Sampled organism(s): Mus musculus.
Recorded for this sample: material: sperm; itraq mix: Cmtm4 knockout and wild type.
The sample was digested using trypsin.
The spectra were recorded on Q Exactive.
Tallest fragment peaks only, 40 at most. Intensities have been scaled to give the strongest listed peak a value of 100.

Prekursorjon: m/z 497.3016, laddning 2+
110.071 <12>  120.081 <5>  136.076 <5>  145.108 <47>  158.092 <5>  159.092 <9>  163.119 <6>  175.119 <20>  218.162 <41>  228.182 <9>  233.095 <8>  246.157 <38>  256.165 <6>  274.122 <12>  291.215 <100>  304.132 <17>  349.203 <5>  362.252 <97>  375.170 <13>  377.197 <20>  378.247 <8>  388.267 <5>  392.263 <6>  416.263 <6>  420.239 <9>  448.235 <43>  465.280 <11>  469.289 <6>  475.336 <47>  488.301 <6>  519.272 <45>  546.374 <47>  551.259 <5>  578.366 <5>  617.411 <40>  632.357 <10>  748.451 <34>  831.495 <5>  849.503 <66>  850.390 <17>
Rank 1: (+144.10)-TMAALAK(+144.10)
Match confidence: 99%
Formula: C38[13C]6H80N10[15N]2O11S
Monoisotopic mass: 992.5932 Da
Error: -4.6 ppm
Bonds covered: 6 of 6
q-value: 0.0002
Observed mass: 992.589 Da
Ion assignments:
145.108: cleaved tag
218.162: a1
246.157: b1
256.165: internal AAL
274.122: internal MAA
291.215: y1
349.203: a2
362.252: y2
377.197: b2
420.239: a3
448.235: b3
475.336: y3
488.301: precursor-H2O^2
519.272: b4
546.374: y4
617.411: y5
632.357: b5
748.451: y6